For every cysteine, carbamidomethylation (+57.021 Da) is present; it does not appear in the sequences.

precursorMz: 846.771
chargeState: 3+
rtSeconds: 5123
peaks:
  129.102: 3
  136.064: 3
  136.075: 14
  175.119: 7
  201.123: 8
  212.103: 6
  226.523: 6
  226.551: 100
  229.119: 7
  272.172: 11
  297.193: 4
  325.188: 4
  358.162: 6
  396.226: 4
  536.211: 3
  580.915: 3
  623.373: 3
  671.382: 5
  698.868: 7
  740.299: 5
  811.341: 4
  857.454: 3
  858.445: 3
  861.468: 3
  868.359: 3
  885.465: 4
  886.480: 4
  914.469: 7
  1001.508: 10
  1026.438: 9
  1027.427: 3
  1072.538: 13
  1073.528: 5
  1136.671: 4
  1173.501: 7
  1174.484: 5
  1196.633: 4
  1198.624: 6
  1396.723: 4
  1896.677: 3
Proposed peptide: IFYQGSIYGLPGGIASGGEGASAIPR
Estimated confidence: good
Could also be: -
Modifications: none
Chemical formula: C115H176N30O35
Theoretical neutral mass: 2537.2914 Da
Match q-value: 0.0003
Protein: HCP-like protein (FOMPIDRAFT_1143800, S8EC46)
Protein positions: 352-377
Observed mass: 2537.291 Da
Labelled peaks:
- 136.075: imm. Y
- 175.119: y1
- 212.103: internal-PGG
- 272.172: y2
- 325.188: internal-GLPG
- 396.226: a3
- 671.382: y7
- 698.868: y16++
- 857.454: y9
- 914.469: y10
- 1001.508: y11
- 1072.538: y12
- 1396.723: y16
Probable co-eluting peptide: DLEYFSQAGFDMDR [z=2] - b2 229.119, b3 358.162, y4 536.211, y6 740.299, y7 811.341, y9 1026.438, y10 1173.501

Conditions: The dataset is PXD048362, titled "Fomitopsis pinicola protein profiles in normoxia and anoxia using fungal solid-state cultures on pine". Species: Fomitopsis pinicola. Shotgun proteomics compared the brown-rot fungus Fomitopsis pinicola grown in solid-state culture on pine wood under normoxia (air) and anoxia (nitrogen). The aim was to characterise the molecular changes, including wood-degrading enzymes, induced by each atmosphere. Enzymatic digestion was performed using trypsin. Instrument | Orbitrap Exploris 480.